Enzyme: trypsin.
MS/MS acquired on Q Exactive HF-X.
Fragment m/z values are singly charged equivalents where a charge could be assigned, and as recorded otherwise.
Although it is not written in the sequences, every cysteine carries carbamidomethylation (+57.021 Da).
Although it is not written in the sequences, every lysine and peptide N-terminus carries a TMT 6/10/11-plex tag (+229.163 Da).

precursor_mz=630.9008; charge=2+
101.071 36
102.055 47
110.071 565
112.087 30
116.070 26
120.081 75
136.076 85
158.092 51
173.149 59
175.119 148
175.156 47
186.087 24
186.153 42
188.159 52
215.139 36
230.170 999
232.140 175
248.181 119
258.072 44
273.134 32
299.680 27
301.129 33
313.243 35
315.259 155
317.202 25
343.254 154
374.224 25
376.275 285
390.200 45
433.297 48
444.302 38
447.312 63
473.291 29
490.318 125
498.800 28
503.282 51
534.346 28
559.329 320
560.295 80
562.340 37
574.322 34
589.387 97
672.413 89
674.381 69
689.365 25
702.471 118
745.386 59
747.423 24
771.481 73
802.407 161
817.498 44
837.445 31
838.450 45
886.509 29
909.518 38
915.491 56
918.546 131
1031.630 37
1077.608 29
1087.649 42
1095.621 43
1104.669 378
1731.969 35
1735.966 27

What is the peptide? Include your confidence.
ITDIVNK
Confidence: high, 99%
Alternative assignments: none close

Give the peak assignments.
230.170 intact tag, 315.259 a1, 343.254 b1, 376.275 y1, 444.302 b2, 473.291 y2-NH3, 490.318 y2, 559.329 b3, 589.387 y3, 672.413 b4, 702.471 y4, 771.481 b5, 817.498 y5, 918.546 y6

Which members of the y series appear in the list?
y1, y2, y3, y4, y5 and y6.

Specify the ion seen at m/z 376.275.
Identity of m/z 376.275: y1 - the last residue (K), charge 1+.